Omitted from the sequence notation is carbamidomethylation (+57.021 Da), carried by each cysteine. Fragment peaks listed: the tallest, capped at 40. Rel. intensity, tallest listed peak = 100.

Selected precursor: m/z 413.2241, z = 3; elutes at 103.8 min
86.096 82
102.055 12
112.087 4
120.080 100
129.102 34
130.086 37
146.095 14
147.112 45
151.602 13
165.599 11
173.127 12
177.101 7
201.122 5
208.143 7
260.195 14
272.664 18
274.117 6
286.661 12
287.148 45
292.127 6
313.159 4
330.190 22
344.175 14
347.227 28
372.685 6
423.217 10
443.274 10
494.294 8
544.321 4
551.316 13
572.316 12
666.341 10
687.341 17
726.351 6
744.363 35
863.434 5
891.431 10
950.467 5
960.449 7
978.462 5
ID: [Delta:H(2)C(2)]-FRIEDGFSLK, probability 85%; alternatively other, probability 15%
Modifications: an acetaldehyde adduct on the N-terminus | Precursor mass error: +0.2 ppm | Explained intensity: 85% | Backbone bonds with an ion: 8 of 9 | Protein: Antithrombin-III (SERPINC1, P01008) | Location: 355-364 | Organism: Homo sapiens | Precursor neutral mass: 1236.650 Da | Order not shown by the fragments: F1-R2
Peak assignments: 86.096: imm. L/I, 102.055: imm. E, 112.087: imm. R-NH3, 120.080: imm. F, 129.102: y1-H2O, 130.086: y1-NH3, 146.095: a1, 147.112: y1, 165.599: b2(2+), 173.127: internal SL-CO, 201.122: internal SL, 260.195: y2, 274.117: internal GFS-H2O, 286.661: b4(2+), 292.127: internal GFS, 330.190: b2, 344.175: b5(2+), 347.227: y3, 372.685: b6(2+), 443.274: b3, 494.294: y4, 544.321: a4, 551.316: y5, 572.316: b4, 666.341: y6, 687.341: b5, 726.351: b6-H2O, 744.363: b6, 863.434: a7, 891.431: b7, 950.467: a8, 960.449: b8-H2O, 978.462: b8

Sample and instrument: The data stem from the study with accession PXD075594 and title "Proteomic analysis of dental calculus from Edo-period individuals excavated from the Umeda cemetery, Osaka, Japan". The sample material stems from Homo sapiens. The peptides result from digestion with trypsin. Mass spectrometer: Q Exactive Plus. Fragmentation method: HCD.